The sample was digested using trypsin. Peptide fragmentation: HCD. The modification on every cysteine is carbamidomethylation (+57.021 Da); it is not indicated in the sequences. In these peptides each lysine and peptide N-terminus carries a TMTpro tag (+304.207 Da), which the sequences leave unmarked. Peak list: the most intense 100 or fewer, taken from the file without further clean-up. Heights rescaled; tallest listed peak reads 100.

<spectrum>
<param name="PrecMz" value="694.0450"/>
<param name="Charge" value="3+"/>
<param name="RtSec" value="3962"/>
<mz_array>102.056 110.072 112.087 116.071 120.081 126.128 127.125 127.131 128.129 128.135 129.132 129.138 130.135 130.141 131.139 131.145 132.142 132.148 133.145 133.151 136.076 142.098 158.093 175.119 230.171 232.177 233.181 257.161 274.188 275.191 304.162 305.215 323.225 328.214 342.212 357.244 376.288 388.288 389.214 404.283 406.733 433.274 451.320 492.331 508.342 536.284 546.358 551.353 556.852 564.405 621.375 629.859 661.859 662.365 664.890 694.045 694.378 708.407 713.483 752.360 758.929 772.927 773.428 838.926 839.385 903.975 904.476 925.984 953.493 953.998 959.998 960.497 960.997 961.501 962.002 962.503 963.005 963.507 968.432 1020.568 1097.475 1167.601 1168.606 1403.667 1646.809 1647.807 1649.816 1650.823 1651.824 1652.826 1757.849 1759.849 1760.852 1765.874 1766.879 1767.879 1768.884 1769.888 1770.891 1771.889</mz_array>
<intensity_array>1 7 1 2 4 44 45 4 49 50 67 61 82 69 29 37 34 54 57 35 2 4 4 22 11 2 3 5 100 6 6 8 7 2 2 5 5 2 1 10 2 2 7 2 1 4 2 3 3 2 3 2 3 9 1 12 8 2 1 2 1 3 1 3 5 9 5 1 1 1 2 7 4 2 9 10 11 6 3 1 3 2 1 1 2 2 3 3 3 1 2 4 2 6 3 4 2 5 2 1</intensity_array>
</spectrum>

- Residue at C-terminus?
  Arginine (R).

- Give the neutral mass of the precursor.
  From (m/z − 1.00728) × 3 we get 2079.113 Da.

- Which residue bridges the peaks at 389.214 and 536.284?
  Here the gap is 147.070, a match for phenylalanine (F) with its residue mass of 147.068.

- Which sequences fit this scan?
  {"VFKEESSEFDVR": "confident"}

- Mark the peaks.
  102.056 imm. E, 112.087 imm. R-NH3, 120.081 imm. F, 126.128 tag reporter, 127.125 tag reporter, 127.131 tag reporter, 128.129 tag reporter, 128.135 tag reporter, 129.132 tag reporter, 129.138 tag reporter, 130.135 tag reporter, 130.141 tag reporter, 131.139 tag reporter, 131.145 tag reporter, 132.142 tag reporter, 132.148 tag reporter, 133.145 tag reporter, 133.151 tag reporter, 158.093 y1-NH3, 175.119 y1, 257.161 y2-NH3, 274.188 y2, 275.191 y2 13C, 305.215 whole tag, 376.288 a1, 389.214 y3, 404.283 b1, 492.331 b3++, 536.284 y4, 551.353 b2, 556.852 b4++, 621.375 b5++, 664.890 b6++, 694.045 precursor+++, 694.378 precursor+++ 13C, 708.407 b7++, 752.360 y6, 772.927 b8++, 773.428 b8++ 13C, 838.926 y11++, 839.385 y7, 903.975 b10++, 904.476 b10++ 13C, 968.432 y8, 1097.475 y9